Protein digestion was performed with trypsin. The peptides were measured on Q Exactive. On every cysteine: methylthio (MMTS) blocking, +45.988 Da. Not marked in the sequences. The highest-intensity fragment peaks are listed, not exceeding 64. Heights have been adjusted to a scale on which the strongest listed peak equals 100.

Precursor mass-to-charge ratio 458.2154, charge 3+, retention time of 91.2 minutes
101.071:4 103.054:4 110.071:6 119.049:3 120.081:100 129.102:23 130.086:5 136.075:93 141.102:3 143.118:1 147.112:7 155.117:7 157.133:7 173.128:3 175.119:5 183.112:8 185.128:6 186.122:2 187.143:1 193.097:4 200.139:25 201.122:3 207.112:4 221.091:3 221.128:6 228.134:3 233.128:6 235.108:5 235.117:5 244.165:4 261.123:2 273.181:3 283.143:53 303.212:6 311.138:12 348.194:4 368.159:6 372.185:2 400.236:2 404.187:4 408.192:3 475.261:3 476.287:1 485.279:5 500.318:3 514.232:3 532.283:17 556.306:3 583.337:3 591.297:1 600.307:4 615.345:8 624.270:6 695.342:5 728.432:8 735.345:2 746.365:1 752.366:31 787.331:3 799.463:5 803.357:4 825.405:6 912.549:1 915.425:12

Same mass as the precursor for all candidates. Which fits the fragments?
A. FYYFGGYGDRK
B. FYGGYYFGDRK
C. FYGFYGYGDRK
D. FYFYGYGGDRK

The peptide is FYFYGYGGDRK (D). Matched b and y ion counts: 6 for A, 5 for B, 6 for C and 8 for D.

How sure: secure, 99%
What each peak is: 147.11 = y1, 303.21 = y2, 475.26 = y4, 532.28 = y5, 695.34 = y6, 752.37 = y7, 915.43 = y8, 311.14 = b2, 129.10 = y1-18, 130.09 = y1-17, 735.35 = y7-17, 283.14 = a2, 193.10 = internal-YG-28, 221.09 = internal-YG, 368.16 = internal-FYG, 120.08 = immonium F, 136.08 = immonium Y